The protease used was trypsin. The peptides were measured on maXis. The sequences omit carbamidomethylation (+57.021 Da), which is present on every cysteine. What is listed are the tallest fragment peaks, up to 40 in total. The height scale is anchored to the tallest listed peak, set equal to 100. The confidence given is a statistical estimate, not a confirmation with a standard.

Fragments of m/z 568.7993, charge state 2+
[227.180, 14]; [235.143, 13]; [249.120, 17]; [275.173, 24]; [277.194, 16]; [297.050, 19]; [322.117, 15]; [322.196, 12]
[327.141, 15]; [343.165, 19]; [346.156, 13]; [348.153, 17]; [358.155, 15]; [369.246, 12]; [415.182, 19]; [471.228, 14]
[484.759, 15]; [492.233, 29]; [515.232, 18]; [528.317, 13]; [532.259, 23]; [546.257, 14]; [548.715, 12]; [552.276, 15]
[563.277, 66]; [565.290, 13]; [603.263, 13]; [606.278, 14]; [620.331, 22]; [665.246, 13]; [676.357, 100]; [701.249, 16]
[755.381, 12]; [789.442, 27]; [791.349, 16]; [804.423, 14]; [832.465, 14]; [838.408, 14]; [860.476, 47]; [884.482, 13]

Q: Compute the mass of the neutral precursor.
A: The neutral mass is 1135.584 Da, from (m/z − 1.00728) × 2.

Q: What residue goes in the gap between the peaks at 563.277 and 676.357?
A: The match is leucine or isoleucine (L/I): gap 113.080, residue mass 113.084.

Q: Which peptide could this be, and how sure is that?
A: EFALIAMWR
How sure: 99%

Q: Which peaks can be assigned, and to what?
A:
249.120: a2
348.153: b3
369.246: ALIA internal
492.233: y3
563.277: y4
676.357: y5
789.442: y6
860.476: y7

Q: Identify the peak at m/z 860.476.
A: At m/z 860.476 the ion is y7, which denotes the last 7 residues (ALIAMWR), charge 1+.

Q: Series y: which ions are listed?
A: y3, y4, y5, y6 and y7.

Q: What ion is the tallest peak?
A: Identity of m/z 676.357: y5 - the last 5 residues (IAMWR), charge 1+.

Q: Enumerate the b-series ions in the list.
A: b3.